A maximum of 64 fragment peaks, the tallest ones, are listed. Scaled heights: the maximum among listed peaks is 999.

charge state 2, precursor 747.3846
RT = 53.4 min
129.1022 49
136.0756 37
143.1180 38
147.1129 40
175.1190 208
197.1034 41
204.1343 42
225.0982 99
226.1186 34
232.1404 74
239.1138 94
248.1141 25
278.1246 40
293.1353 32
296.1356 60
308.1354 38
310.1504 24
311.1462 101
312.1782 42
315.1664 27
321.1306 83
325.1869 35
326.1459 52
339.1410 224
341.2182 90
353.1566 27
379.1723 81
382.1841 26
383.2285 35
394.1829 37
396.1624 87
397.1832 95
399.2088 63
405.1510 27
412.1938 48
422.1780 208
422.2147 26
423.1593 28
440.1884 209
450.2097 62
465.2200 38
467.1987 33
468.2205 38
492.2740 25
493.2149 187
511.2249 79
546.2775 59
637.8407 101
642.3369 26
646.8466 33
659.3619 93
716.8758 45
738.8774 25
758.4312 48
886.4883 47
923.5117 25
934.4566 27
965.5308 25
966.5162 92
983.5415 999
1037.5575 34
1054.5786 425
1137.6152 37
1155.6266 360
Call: (+43.01)-ASHTAPQVLFSHR
Chance of being right: 0.99
Not ruled out: none
Modified residues: carbamylation on the N-terminus
Cleavages seen: 11 of 12
From protein: Actin-related protein 2/3 complex subunit 2 (ARPC2, O15144)
Location: 191-203
Taxon: Homo sapiens
Measured neutral mass: 1492.755 Da
Labelled peaks: 175.1190 y1+ | 197.1034 int. SH-CO | 225.0982 int. SH | 226.1186 int. PQ | 239.1138 int. HT | 308.1354 int. SHT-H2O | 310.1504 int. HTA | 311.1462 a3+ | 312.1782 y2+ | 321.1306 b3-H2O+ | 325.1869 int. PQV | 326.1459 int. SHT | 339.1410 b3+ | 341.2182 int. QVL | 382.1841 y3-NH3+ | 397.1832 int. SHTA | 399.2088 y3+ | 412.1938 a4+ | 422.1780 b4-H2O+ | 440.1884 b4+ | 492.2740 y8++ | 493.2149 b5-H2O+ | 511.2249 b5+ | 546.2775 y4+ | 637.8407 y11-H2O++ | 642.3369 y5-NH3+ | 646.8466 y11++ | 659.3619 y5+ | 738.8774 precursor-NH3++ | 758.4312 y6+ | 886.4883 y7+ | 965.5308 y8-H2O+ | 966.5162 y8-NH3+ | 983.5415 y8+ | 1037.5575 y9-NH3+ | 1054.5786 y9+ | 1137.6152 y10-H2O+ | 1155.6266 y10+

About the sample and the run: Origin (species): Homo sapiens. Recorded for this sample: clinical group: histologically normal; time: fetal; material: brain; extract: basic reversed-phase peptide fractionation; method: basic reversed-phase fractionation, LTQ Orbitrap Elite; fraction: 22. Proteins were subjected to digestion with trypsin. Fragmentation by HCD.